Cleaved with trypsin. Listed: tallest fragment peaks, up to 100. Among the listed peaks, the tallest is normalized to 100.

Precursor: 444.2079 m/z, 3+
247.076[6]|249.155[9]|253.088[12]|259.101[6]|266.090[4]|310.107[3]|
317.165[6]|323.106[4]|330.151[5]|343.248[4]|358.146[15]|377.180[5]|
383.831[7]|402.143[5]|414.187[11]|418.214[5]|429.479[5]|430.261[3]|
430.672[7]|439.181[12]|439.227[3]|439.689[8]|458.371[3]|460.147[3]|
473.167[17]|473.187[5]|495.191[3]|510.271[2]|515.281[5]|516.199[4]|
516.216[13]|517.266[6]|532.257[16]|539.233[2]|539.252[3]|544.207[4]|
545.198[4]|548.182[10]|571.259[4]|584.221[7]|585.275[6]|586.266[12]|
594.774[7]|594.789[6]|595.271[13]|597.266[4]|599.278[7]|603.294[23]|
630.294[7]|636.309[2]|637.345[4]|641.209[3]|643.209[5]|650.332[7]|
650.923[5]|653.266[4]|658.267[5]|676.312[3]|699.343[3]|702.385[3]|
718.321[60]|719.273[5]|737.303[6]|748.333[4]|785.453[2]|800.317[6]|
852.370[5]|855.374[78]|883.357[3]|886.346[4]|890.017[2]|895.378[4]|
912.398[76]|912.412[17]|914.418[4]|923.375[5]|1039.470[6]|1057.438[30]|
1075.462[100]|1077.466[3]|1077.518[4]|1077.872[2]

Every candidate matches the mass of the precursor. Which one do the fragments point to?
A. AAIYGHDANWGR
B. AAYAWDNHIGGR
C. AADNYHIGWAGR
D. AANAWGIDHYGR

Candidate A. Count of matched b and y ions: 8 for A, 3 for B, 2 for C and 4 for D.

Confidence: firm, 99%
What each peak is:
  1075.462 y(9)+
  855.374 y(7)+
  912.398 y(8)+
  718.321 y(6)+
  1057.438 y(9)-H2O+
  603.294 y(5)+
  532.257 y(4)+
  358.146 int YGH
  586.266 y(5)-NH3+
  594.774 y(10)++
  630.294 y(11)++
  418.214 y(3)+
  895.378 y(8)-NH3+